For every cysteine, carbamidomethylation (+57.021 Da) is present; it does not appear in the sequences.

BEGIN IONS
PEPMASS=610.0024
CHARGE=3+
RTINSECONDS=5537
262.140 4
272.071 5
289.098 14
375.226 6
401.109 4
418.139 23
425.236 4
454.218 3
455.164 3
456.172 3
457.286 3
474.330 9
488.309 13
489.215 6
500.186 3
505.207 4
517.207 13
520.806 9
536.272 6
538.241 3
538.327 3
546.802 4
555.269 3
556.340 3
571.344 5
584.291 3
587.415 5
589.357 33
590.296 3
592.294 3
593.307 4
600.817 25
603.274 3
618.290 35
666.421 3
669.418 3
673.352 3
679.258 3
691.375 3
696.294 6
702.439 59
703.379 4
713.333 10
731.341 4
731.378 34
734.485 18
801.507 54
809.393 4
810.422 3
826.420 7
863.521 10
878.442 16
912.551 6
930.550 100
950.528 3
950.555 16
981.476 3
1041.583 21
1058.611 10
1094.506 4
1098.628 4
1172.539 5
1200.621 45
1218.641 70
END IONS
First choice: KSCEILFSEFLTILK
Probability correct: 0.99
Not ruled out: none
Molecular formula: C85H138N18O24S | Calculated mass: 1826.9852 Da | Matched intensity: 20% | Precursor neutral mass: 1826.985 Da | Order taken from the database: K1-E4, T12-K15
Fragment matches: 474.330 = y_4 | 505.207 = b_4 | 587.415 = y_5 | 590.296 = a_5 | 618.290 = b_5 | 703.379 = a_6 | 731.378 = b_6 | 734.485 = y_6 | 863.521 = y_7 | 878.442 = b_7 | 950.555 = y_8 | 1094.506 = b_9

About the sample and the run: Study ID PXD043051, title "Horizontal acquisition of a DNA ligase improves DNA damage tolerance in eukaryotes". The sample was prepared from Adineta vaga. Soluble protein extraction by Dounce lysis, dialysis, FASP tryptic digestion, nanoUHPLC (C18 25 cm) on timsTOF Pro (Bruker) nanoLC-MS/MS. Sample details: material: whole animal soluble protein extract. Enzymatic digestion was performed using trypsin. These spectra were measured on timsTOF Pro.